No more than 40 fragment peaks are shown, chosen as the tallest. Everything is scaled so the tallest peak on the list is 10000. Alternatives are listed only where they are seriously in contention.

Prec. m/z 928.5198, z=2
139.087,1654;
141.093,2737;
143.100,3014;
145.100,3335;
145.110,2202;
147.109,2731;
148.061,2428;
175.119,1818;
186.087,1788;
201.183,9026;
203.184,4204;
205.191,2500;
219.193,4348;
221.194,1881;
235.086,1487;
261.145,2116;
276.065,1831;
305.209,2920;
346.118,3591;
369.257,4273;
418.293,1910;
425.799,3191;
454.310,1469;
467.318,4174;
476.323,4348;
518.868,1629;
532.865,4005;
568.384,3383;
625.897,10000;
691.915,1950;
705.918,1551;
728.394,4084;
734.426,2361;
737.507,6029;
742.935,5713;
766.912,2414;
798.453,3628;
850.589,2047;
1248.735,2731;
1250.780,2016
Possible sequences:
1. [+304.2054]-K[+304.2054]ITIADC[+57.0215]GQLE, 99%
PTMs: an iTRAQ 8-plex tag on the N-terminus, an iTRAQ 8-plex tag on K1 and carbamidomethylation on C7
Error: -4.5 ppm
Share of listed intensity explained: 33%
Bonds covered: 8 of 10
Protein: Peptidyl-prolyl cis-trans isomerase A (PPIA, P62937)
Species: Homo sapiens
Observed mass: 1855.025 Da
Residues the ladder does not order: T3-A5
Peak annotations:
148.061 y1
261.145 y2
737.507 b1
850.589 b2
568.384 b5++
1250.780 b6
625.897 b6++
705.918 b7++
734.426 b8++
798.453 b9++
346.118 internal C[+57.0215]GQ
305.209 intact tag

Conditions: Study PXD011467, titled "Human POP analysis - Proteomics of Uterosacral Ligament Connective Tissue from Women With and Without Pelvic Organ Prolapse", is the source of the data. Sample source (organism): Homo sapiens. Recorded for this sample: material: uterosacral ligament connective tissue. Digested with trypsin. Which instrument? Q Exactive.